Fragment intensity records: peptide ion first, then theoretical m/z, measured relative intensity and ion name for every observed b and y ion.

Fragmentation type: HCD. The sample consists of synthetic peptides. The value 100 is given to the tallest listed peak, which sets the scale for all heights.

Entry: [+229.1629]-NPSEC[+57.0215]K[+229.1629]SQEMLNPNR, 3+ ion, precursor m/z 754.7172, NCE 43
175.119,"74" = y1
289.162,"2" = y2
344.213,"100" = b1
386.215,"40" = y3
441.266,"4" = b2
500.258,"16" = y4
528.298,"11" = b3
587.818,"7" = b6^2
613.342,"12" = y5
631.334,"10" = b7^2
657.341,"12" = b4
695.363,"13" = b8^2
723.390,"3" = y10^2
744.382,"23" = y6
759.885,"30" = b9^2
803.406,"6" = y11^2
817.371,"6" = b5
825.405,"10" = b10^2
867.927,"4" = y12^2
873.425,"10" = y7
881.947,"3" = b11^2
911.443,"3" = y13^2
938.969,"3" = b12^2
959.969,"17" = y14^2
1001.483,"7" = y8
1044.516,"5" = b14^2
1088.515,"11" = y9

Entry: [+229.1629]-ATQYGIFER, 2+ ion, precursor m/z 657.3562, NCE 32
175.119,"100" = y1
301.207,"39" = b1
304.162,"7" = y2
402.255,"15" = b2
451.230,"9" = y3
530.314,"33" = b3
621.336,"17" = y5
693.377,"23" = b4
750.398,"77" = b5
784.399,"17" = y6
863.482,"82" = b6
912.457,"17" = y7
1010.551,"37" = b7
1013.505,"49" = y8
1139.593,"48" = b8

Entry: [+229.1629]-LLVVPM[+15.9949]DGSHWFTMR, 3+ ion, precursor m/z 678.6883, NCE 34
175.119,"11" = y1
306.159,"4" = y2
343.254,"13" = b1
407.207,"9" = y3
439.211,"23" = y6^2
456.338,"31" = b2
482.727,"5" = y7^2
511.237,"25" = y8^2
554.276,"28" = y4
555.407,"85" = b3
568.751,"7" = y9^2
642.268,"1" = y10^2
647.855,"7" = b10^2
654.475,"100" = b4
690.795,"34" = y11^2
740.355,"45" = y5
814.429,"1" = b12^2
877.414,"12" = y6
964.446,"6" = y7
1013.590,"4" = b7
1021.467,"11" = y8
1070.612,"2" = b8
1136.494,"12" = y9
1157.644,"3" = b9
1283.530,"1" = y10
1380.582,"6" = y11

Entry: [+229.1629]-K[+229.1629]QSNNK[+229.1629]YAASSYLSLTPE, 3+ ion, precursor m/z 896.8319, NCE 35
148.060,"2" = y1
245.113,"100" = y2
346.161,"10" = y3
587.428,"4" = b1
694.435,"6" = b6^2
775.967,"7" = b7^2
811.485,"10" = b8^2
847.004,"10" = b9^2
890.520,"9" = b10^2
934.036,"16" = b11^2
1015.567,"19" = b12^2
1030.605,"1" = b5
1072.109,"12" = b13^2
1115.625,"15" = b14^2
1172.167,"3" = b15^2
1222.691,"2" = b16^2

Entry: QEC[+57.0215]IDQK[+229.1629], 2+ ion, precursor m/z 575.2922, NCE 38
258.108,"18" = b2
376.276,"63" = y1
418.139,"13" = b3
504.334,"62" = y2
619.361,"100" = y3
732.445,"35" = y4
892.476,"28" = y5